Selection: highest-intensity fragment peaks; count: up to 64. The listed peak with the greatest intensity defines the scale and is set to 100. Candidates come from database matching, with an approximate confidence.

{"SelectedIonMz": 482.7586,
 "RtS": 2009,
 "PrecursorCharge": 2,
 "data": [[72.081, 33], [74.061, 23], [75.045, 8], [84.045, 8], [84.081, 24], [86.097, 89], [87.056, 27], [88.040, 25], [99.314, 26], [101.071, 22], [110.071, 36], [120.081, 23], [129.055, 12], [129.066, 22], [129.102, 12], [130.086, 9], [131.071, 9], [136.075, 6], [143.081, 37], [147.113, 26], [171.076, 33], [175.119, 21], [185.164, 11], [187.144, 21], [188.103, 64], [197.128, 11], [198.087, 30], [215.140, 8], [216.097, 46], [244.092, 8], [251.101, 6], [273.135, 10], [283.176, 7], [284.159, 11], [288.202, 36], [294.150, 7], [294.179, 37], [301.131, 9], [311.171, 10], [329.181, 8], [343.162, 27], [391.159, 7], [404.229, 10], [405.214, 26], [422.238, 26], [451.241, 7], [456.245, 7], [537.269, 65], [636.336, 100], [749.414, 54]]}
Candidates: {"NTLVDQFK": "99%"}
PTMs: none
Chemical formula: C43H69N11O14
Precursor mass error: +0.1 ppm
Share of listed intensity explained: 74%
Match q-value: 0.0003
From protein: mRNA-binding protein PUF3 (PUF3, Q07807)
Organism: Saccharomyces cerevisiae
Order taken from the database: N1-T2
Peaks accounted for: 636.336 -> y5; 86.097 -> imm. L/I; 537.269 -> y4; 188.103 -> a2; 749.414 -> y6; 216.097 -> b2; 294.179 -> y2; 72.081 -> imm. V; 198.087 -> b2-H2O; 87.056 -> a1; 343.162 -> internal-VDQ; 147.113 -> y1; 405.214 -> y3-NH3; 422.238 -> y3; 88.040 -> imm. D; 84.081 -> imm. K-NH3; 120.081 -> imm. F; 74.061 -> imm. T; 101.071 -> imm. Q; 187.144 -> internal-TL-CO; 129.102 -> y1-H2O; 197.128 -> internal-TL-H2O; 404.229 -> y3-H2O; 311.171 -> b3-H2O; 130.086 -> y1-NH3; 329.181 -> b3; 84.045 -> imm. Q-NH3; 215.140 -> internal-TL; 244.092 -> internal-DQ; 391.159 -> internal-DQF; 456.245 -> internal-LVDQ

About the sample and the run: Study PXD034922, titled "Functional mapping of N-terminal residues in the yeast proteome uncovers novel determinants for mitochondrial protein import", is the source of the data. Source species: Saccharomyces cerevisiae. The sample: strain: BY4741; material: cells; genotype: MAK3-protein A tagged; treatment: bait Mak3p (NatC); extract: IgG affinity purification of translating ribosomes (sel-TRAP). Protease used: trypsin. The mass spectrometer used was Q Exactive, with HCD as the fragmentation method.